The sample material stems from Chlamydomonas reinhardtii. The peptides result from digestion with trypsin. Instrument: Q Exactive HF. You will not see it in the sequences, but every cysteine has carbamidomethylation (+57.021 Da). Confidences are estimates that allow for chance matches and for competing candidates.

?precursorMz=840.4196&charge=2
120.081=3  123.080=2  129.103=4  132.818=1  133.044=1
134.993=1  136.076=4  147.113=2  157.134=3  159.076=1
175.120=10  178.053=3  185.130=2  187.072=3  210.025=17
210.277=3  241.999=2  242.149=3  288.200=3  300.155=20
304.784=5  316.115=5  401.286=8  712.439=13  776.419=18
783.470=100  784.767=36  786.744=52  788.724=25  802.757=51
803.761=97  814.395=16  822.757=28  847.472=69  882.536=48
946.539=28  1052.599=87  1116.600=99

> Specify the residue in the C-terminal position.
R, that is, arginine.

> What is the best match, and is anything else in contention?
1. LADAESM[Oxidation]VALM[Oxidation]DLLR | high, 99%

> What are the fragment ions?
175.120 [y(1)], 288.200 [y(2)], 401.286 [y(3)], 776.419 [y(6)], 847.472 [y(7)], 946.539 [y(8)], 185.130 [b(2)], 300.155 [b(3)], 712.439 [y(6)-64], 783.470 [y(7)-64], 882.536 [y(8)-64], 157.134 [a(2)]

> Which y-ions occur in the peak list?
y1, y2, y3, y6, y7 and y8.